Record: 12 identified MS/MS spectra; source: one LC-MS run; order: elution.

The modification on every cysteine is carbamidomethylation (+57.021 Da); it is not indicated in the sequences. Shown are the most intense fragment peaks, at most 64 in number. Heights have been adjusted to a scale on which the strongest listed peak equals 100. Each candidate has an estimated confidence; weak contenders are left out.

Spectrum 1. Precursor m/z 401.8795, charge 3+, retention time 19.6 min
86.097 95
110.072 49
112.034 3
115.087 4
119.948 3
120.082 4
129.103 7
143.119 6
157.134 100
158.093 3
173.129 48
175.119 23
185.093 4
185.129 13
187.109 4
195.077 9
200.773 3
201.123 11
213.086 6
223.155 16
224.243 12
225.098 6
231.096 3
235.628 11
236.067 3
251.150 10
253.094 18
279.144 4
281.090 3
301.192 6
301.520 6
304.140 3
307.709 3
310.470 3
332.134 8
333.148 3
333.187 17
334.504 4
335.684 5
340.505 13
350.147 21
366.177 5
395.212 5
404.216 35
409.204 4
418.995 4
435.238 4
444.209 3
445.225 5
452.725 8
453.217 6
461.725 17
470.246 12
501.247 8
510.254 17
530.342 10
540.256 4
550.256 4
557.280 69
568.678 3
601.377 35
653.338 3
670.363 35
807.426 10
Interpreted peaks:
- y(1) +R, 175.119
- y(3) +GT, 333.187
- y(4) +H, 470.246
- y(4)^2+, 235.628
- y(5) +S, 557.280
- y(5)^2+, 279.144
- y(6) +I, 670.363
- y(6)^2+, 335.684
- y(7) +H, 807.426
- y(7)^2+, 404.216
- y(8)^2+ +D, 461.725
- y(9)^2+ +P, 510.254
- y(9)^3+, 340.505
- b(2) +AI, 185.129
- y(1)-NH3, 158.093
- y(4)-NH3, 453.217
- y(5)-NH3, 540.256
- y(6)-NH3, 653.338
- y(7)-H2O^2+, 395.212
- y(8)-H2O^2+, 452.725
- y(9)-H2O^2+, 501.247
- a(2), 157.134
- internal IS-CO, 173.129
- internal PD-CO, 185.093
- internal IS, 201.123
- internal PD, 213.086
- internal HI-CO, 223.155
- internal SH, 225.098
- internal HI, 251.150
- internal DH, 253.094
- internal PDH, 350.147
- internal DHI, 366.177
- imm L/I, 86.097
- imm H, 110.072
Candidates, best first:
  AIPDHISHGTR (99%)
Modifications: none
Molecular formula: C51H82N18O16
Calculated mass: 1202.6156 Da
Precursor mass error: +0.9 ppm
Explained intensity: 81%
Order taken from the database: A1-I2, G9-T10

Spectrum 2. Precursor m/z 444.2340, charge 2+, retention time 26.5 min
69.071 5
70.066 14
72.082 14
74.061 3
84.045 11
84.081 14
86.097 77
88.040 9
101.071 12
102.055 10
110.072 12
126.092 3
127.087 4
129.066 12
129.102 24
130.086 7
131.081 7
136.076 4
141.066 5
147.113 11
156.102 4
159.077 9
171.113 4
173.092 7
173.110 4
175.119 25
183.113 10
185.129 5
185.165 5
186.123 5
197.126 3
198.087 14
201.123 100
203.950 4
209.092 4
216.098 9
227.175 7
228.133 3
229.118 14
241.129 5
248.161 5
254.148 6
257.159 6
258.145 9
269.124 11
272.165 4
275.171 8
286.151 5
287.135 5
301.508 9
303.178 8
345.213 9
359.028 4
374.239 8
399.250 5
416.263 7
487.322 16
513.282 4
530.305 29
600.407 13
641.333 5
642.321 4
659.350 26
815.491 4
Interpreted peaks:
- y(1) +R, 175.119
- y(2) +Q, 303.178
- y(3) +L, 416.263
- y(4) +N, 530.305
- y(5) +E, 659.350
- b(2) +DL, 229.118
- y(2)-NH3, 286.151
- y(4)-NH3, 513.282
- y(5)-H2O, 641.333
- y(5)-NH3, 642.321
- a(1), 88.040
- a(2), 201.123
- internal NL, 228.133
- imm E-H2O, 84.045
- imm L/I, 86.097
- imm Q, 101.071
- imm E, 102.055
Candidates, best first:
  DLENLQR (98%)
Modifications: none
Molecular formula: C36H62N12O14
Calculated mass: 886.4508 Da
Precursor mass error: +2.9 ppm
Explained intensity: 49%
Protein: C4-type zinc ribbon domain-containing protein (OGH68_10120, A0ABY6IJV6)
Species: Streptomyces peucetius
Order taken from the database: D1-L2
Looks chimeric with: AGSAILVQK (2+), giving b(2) 129.066, y(1) 147.113, b(3) 216.098, y(2) 275.171, b(4) 287.135, y(3) 374.239, y(4) 487.322, y(5) 600.407

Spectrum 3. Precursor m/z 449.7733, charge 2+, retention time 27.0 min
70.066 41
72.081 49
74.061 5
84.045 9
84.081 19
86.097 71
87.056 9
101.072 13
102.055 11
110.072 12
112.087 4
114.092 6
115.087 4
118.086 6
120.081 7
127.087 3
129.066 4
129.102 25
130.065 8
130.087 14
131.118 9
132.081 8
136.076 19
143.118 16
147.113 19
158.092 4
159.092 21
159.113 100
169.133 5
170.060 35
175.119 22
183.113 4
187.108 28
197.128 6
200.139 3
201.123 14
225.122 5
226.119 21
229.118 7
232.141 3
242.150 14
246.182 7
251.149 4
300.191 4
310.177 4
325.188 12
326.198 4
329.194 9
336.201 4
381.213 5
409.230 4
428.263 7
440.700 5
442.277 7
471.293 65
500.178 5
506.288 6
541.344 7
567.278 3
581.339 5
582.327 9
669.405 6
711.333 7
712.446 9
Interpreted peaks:
- y(1) +K, 147.113
- y(2) +V, 246.182
- y(4) +PQ, 471.293
- b(2) +SV, 187.108
- b(3) +L, 300.191
- y(1)-H2O, 129.102
- y(1)-NH3, 130.087
- y(5)-NH3, 582.327
- a(2), 159.113
- internal QP, 226.119
- internal LQ, 242.150
- internal PQV, 325.188
- imm P, 70.066
- imm V, 72.081
- imm Q-NH3, 84.045
- imm K-NH3, 84.081
- imm L/I, 86.097
- imm Q, 101.072
Candidates, best first:
  SVLQPQVK (98%)
Modifications: none
Molecular formula: C40H71N11O12
Calculated mass: 897.5284 Da
Precursor mass error: +4.1 ppm
Explained intensity: 59%
Protein: Transcription-repair-coupling factor (mfd, A0ABY6I6C4)
Species: Streptomyces peucetius
Order taken from the database: S1-V2, P5-Q6

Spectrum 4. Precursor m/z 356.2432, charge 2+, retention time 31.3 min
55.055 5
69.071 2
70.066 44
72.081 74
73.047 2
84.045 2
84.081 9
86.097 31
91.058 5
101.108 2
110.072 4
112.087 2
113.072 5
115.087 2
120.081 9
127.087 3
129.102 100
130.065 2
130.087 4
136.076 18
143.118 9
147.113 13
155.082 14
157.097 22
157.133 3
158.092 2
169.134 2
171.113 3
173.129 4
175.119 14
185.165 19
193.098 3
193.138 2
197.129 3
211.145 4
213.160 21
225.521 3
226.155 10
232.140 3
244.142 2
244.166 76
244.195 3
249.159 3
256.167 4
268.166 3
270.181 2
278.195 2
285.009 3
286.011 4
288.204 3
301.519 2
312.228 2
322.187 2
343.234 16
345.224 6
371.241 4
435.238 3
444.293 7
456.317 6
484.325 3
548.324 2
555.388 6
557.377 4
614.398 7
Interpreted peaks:
- y(1) +K, 147.113
- y(2) +P, 244.166
- y(3) +V, 343.234
- y(4) +I, 456.317
- y(5) +V, 555.388
- y(5)^2+, 278.195
- b(2) +GV, 157.097
- b(3) +V, 256.167
- y(1)-NH3, 130.087
- y(2)-H2O, 226.155
- a(2), 129.102
- internal VP-CO, 169.134
- internal VI-CO, 185.165
- internal VP, 197.129
- internal VI, 213.160
- internal VVI, 312.228
- imm P, 70.066
- imm V, 72.081
- imm K-NH3, 84.081
- imm L/I, 86.097
- imm K, 101.108
Candidates, best first:
  GVVIVPK (98%)
Modifications: none
Molecular formula: C34H62N8O8
Calculated mass: 710.4691 Da
Precursor mass error: +3.9 ppm
Explained intensity: 72%
Protein: Probable transcriptional regulatory protein OGH68_06250 (OGH68_06250, A0ABY6I4B4)
Species: Streptomyces peucetius
Order taken from the database: G1-V2

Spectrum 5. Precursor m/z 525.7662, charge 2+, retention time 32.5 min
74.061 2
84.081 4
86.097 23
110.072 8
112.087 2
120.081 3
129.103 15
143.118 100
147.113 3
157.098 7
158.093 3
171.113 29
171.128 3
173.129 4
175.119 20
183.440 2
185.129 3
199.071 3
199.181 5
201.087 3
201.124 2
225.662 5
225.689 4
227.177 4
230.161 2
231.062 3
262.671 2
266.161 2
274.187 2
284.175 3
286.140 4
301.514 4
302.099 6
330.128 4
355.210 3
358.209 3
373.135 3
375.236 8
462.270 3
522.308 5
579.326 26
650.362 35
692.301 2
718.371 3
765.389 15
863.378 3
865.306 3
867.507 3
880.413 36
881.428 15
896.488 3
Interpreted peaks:
- y(1) +R, 175.119
- y(2) +V, 274.187
- y(3) +T, 375.236
- y(4) +F, 522.308
- y(5) +G, 579.326
- y(6) +A, 650.362
- y(7) +D, 765.389
- y(8) +D, 880.413
- b(2) +AV, 171.113
- b(3) +D, 286.140
- y(1)-NH3, 158.093
- y(3)-NH3, 358.209
- a(2), 143.118
- internal TV-CO, 173.129
- internal TV, 201.124
- internal DD, 231.062
- internal DDA, 302.099
- internal VDD, 330.128
- imm T, 74.061
- imm R-NH3, 112.087
- imm F, 120.081
Candidates, best first:
  AVDDAGFTVR (99%)
Modifications: none
Molecular formula: C45H71N13O16
Calculated mass: 1049.5142 Da
Precursor mass error: +3.5 ppm
Explained intensity: 68%
Protein: GTPase Obg (obgE, A0ABY6I544)
Species: Streptomyces peucetius
Order taken from the database: A1-V2

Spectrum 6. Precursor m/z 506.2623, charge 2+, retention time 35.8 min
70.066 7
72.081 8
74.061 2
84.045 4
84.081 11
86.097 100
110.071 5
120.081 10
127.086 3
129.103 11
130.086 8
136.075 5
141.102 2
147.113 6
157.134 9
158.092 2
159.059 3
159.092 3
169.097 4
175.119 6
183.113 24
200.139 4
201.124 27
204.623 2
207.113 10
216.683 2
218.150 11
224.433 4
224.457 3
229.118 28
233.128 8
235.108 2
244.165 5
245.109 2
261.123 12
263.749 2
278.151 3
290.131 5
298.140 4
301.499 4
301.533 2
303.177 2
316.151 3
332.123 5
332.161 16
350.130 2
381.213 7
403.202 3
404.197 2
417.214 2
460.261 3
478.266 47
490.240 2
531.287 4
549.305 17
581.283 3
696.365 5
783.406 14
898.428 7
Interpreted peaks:
- y(1) +K, 147.113
- y(2) +A, 218.150
- y(3) +Y, 381.213
- y(4) +P, 478.266
- y(5) +A, 549.305
- y(6) +F, 696.365
- y(7) +S, 783.406
- y(8) +D, 898.428
- b(2) +LD, 229.118
- b(3) +S, 316.151
- y(1)-H2O, 129.103
- y(1)-NH3, 130.086
- y(2)-H2O, 200.139
- b(3)-H2O, 298.140
- a(2), 201.124
- internal AP-CO, 141.102
- internal AP, 169.097
- internal SF-CO, 207.113
- internal PY-CO, 233.128
- internal SF, 235.108
- internal PY, 261.123
- internal APY, 332.161
- imm P, 70.066
- imm K-NH3, 84.081
- imm L/I, 86.097
- imm F, 120.081
- imm Y, 136.075
Candidates, best first:
  LDSFAPYAK (99%)
Modifications: none
Molecular formula: C48H70N10O14
Calculated mass: 1010.5073 Da
Precursor mass error: +2.7 ppm
Explained intensity: 75%
Protein: Acetolactate synthase (OGH68_26050, A0ABY6IC68)
Species: Streptomyces peucetius
Order taken from the database: none

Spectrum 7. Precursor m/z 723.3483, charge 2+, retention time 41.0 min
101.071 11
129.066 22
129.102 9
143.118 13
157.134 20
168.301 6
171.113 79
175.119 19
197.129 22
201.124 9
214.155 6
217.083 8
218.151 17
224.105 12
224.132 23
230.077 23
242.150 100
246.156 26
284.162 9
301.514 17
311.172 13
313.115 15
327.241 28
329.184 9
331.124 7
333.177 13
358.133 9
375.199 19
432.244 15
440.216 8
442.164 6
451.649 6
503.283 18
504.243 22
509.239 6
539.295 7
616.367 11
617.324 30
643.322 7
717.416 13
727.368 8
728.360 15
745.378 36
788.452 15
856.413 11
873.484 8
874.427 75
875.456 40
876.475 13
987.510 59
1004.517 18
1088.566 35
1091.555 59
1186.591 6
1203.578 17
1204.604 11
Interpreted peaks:
- y(1) +R, 175.119
- y(2) +A, 246.156
- y(3) +E, 375.199
- y(4) +E, 504.243
- y(5) +L, 617.324
- y(6) +Q, 745.378
- y(7) +E, 874.427
- y(8) +L, 987.510
- y(9) +T, 1088.566
- y(10) +D, 1203.578
- b(2) +GA, 129.066
- b(4) +ND, 358.133
- y(6)-H2O, 727.368
- y(6)-NH3, 728.360
- y(7)-H2O, 856.413
- b(5)-NH3, 442.164
- a(2), 101.071
- internal NDT-H2O, 313.115
- internal NDT, 331.124
Candidates, best first:
  GANDTLEQLEEAR (99%)
Modifications: none
Molecular formula: C58H96N18O25
Calculated mass: 1444.6794 Da
Precursor mass error: +1.8 ppm
Explained intensity: 39%
Protein: Superoxide dismutase (OGH68_11990, A0ABY6I5M7)
Species: Streptomyces peucetius
Order taken from the database: G1-A2
Looks chimeric with: IGAISESATLAVDAK (2+), giving b(2) 171.113, y(2) 218.151, b(3) 242.150, y(3) 333.177, y(4) 432.244, y(5) 503.283, y(6) 616.367, y(7) 717.416, y(8) 788.452, y(11) 1091.555

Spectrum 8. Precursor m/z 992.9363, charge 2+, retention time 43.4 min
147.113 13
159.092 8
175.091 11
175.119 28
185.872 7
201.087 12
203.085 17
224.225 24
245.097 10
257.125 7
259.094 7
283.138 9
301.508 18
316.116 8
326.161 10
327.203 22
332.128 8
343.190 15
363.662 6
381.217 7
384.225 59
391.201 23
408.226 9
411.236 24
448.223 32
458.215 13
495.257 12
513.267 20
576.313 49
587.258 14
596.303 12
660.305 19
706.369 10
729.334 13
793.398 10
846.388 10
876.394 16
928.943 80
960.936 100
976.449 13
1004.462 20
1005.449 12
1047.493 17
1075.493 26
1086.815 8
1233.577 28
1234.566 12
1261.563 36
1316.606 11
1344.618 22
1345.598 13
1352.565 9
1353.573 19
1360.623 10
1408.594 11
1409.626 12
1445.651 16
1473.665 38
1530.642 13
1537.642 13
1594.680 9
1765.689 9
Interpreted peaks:
- y(1) +K, 147.113
- y(3) +PM(ox), 391.201
- y(4) +G, 448.223
- b(2) +WR, 343.190
- b(3) +D, 458.215
- b(4) +E, 587.258
- b(6) +AA, 729.334
- b(7) +F, 876.394
- b(8) +Q, 1004.462
- b(9) +A, 1075.493
- b(10) +W, 1261.563
- b(11) +M(ox), 1408.594
- b(12) +E, 1537.642
- b(13) +G, 1594.680
- y(3)-CH4SO, 327.203
- y(4)-CH4SO, 384.225
- y(5)-CH4SO, 513.267
- y(6)-CH4SO, 660.305
- b(2)-NH3, 326.161
- b(11)-CH4SO, 1344.618
- a(10), 1233.577
- precursor-CH4SO^2+, 960.936
- internal DEA, 316.116
- imm W, 159.092
Candidates, best first:
  WRDEAAFQAWM(ox)EGPM(ox)K (99%)
Modifications: oxidation on M11 and oxidation on M15
Molecular formula: C88H125N23O26S2
Calculated mass: 1983.8608 Da
Precursor mass error: -1.4 ppm
Explained intensity: 48%
Order taken from the database: W1-R2, P14-M15

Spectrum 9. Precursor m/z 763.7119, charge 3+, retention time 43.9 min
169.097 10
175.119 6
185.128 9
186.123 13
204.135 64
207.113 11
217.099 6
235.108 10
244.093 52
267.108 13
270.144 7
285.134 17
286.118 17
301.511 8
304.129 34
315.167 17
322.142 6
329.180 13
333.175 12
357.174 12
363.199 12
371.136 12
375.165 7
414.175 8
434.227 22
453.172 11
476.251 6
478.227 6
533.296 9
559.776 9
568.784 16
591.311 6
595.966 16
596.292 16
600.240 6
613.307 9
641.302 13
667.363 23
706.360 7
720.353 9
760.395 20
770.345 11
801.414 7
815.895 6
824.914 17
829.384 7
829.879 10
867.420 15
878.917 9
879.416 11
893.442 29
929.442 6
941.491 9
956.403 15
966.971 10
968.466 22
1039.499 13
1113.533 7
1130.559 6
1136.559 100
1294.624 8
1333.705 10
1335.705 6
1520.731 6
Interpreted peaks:
- y(2) +GK, 204.135
- y(3) +E, 333.175
- y(4) +T, 434.227
- y(5) +V, 533.296
- y(12), 1333.705
- y(12)^2+, 667.363
- y(14)^2+ +GE, 760.395
- y(15)^2+ +E, 824.914
- y(16)^2+ +H, 893.442
- y(17)^2+ +F, 966.971
- y(19)^3+ +AL, 706.360
- b(3) +GDA, 244.093
- b(4) +L, 357.174
- b(6) +FH, 641.302
- b(7) +E, 770.345
- b(9) +GE, 956.403
- b(15)^2+, 829.384
- b(16)^2+ +V, 878.917
- y(2)-H2O, 186.123
- y(3)-H2O, 315.167
- y(15)-H2O^2+, 815.895
- a(4), 329.180
- a(6), 613.307
- internal FHE, 414.175
- internal HEGE, 453.172
- b(15)^2+ isotope, 829.879
- b(16)^2+ isotope, 879.416
Candidates, best first:
  GDALFHEGEPGDRLYVVTEGK (99%)
Modifications: none
Molecular formula: C101H153N27O34
Calculated mass: 2288.1073 Da
Precursor mass error: +2.9 ppm
Explained intensity: 48%
Protein: Crp/Fnr family transcriptional regulator (OGH68_20050, A0ABY6I947)
Species: Streptomyces peucetius
Order taken from the database: G1-D2, G8-E9, P10-Y15, G20-K21

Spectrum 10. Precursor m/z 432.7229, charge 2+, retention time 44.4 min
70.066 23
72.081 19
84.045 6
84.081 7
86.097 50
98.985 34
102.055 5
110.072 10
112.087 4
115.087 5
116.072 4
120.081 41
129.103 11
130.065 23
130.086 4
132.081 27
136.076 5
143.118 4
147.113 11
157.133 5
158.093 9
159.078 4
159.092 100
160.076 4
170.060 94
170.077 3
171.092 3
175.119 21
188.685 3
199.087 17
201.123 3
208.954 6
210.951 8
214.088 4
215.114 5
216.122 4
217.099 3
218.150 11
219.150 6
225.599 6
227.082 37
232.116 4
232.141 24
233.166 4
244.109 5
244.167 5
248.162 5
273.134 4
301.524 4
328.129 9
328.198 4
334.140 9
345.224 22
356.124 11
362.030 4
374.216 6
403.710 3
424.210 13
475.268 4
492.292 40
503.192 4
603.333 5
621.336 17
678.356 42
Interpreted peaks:
- y(1) +R, 175.119
- y(2) +G, 232.141
- y(3) +L, 345.224
- y(4) +F, 492.292
- y(5) +E, 621.336
- y(6) +G, 678.356
- b(2) +WG, 244.109
- y(1)-NH3, 158.093
- y(2)-NH3, 215.114
- y(3)-NH3, 328.198
- y(4)-NH3, 475.268
- precursor-NH3^2+, 424.210
- internal GEF, 334.140
- imm E-H2O, 84.045
- imm L/I, 86.097
- imm E, 102.055
- imm R-NH3, 112.087
- imm F, 120.081
- imm W, 159.092
Candidates, best first:
  WGEFLGR (99%)
Modifications: none
Molecular formula: C41H57N11O10
Calculated mass: 863.4290 Da
Precursor mass error: +2.6 ppm
Explained intensity: 47%
Order taken from the database: none

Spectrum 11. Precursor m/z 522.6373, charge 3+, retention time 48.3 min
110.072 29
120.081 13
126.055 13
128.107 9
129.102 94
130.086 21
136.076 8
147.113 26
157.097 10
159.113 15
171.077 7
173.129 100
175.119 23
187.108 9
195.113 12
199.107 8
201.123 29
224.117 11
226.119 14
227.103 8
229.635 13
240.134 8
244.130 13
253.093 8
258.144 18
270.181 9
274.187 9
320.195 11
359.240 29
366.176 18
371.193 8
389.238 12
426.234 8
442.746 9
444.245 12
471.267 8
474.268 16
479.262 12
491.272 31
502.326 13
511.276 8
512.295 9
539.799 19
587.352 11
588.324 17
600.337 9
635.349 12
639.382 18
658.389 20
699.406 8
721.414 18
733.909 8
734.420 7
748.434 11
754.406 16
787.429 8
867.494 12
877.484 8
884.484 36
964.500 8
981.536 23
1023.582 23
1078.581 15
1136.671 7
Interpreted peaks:
- y(1) +K, 147.113
- y(3) +LE, 389.238
- y(4) +L, 502.326
- y(5) +H, 639.382
- y(5)^2+, 320.195
- y(6) +D, 754.406
- y(7) +I, 867.494
- y(9) +GV, 1023.582
- y(9)^2+, 512.295
- y(10) +L, 1136.671
- y(13)^2+ +SDK, 733.909
- b(2) +VS, 187.108
- b(6), 600.337
- b(7) +V, 699.406
- y(1)-H2O, 129.102
- y(1)-NH3, 130.086
- y(2)-H2O, 258.144
- a(2), 159.113
- internal LGV, 270.181
- internal IDH, 366.176
- internal SDKL, 444.245
- internal IDHL, 479.262
- imm H, 110.072
Candidates, best first:
  VSDKLGVIDHLLEK (99%)
Modifications: none
Molecular formula: C70H120N18O22
Calculated mass: 1564.8825 Da
Precursor mass error: +4.9 ppm
Explained intensity: 39%
Protein: Phosphoglycerate kinase (pgk, A0ABY6I3F0)
Species: Streptomyces peucetius
Order taken from the database: D3-K4, L12-E13

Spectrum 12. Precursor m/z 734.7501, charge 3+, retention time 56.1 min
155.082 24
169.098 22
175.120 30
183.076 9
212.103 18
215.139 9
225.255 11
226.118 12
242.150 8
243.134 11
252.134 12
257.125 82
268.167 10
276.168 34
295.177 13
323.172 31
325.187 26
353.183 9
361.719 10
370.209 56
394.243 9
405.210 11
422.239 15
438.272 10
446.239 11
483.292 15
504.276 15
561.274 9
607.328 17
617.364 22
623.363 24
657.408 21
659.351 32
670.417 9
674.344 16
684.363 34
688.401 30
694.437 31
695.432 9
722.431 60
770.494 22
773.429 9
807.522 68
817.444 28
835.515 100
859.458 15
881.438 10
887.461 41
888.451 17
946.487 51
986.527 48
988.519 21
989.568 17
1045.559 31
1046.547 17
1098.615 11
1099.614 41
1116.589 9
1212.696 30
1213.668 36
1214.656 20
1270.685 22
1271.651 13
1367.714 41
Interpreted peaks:
- y(1) +R, 175.120
- y(2) +T, 276.168
- y(3) +E, 405.210
- y(4) +V, 504.276
- y(5) +L, 617.364
- y(6) +A, 688.401
- y(7) +E, 817.444
- y(8) +E, 946.487
- y(9) +V, 1045.559
- y(10) +A, 1116.589
- y(11)^2+ +P, 607.328
- y(13) +PG, 1367.714
- y(13)^2+, 684.363
- b(6), 623.363
- b(7) +V, 722.431
- b(7)^2+, 361.719
- b(8) +L, 835.515
- a(7), 694.437
- a(8), 807.522
- internal PAG, 226.118
- internal PGP, 252.134
- internal LPG, 268.167
- internal PGPA, 323.172
- internal PAGV, 325.187
- internal PGPAV, 422.239
- internal PAGVL, 438.272
Candidates, best first:
  QRIPAGVLPGPAVEEALVETR (99%)
Modifications: none
Molecular formula: C97H164N28O30
Calculated mass: 2201.2168 Da
Precursor mass error: +5.3 ppm
Explained intensity: 49%
Order taken from the database: Q1-G6, P9-G10

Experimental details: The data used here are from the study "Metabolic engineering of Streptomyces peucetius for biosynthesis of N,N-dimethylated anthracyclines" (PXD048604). The sample originates from Streptomyces peucetius subsp. caesius. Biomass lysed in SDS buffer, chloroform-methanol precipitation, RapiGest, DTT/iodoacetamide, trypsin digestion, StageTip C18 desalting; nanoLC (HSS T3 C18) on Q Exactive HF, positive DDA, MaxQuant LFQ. The peptides result from digestion with trypsin. Spectra were acquired by HCD fragmentation; the instrument was Q Exactive HF.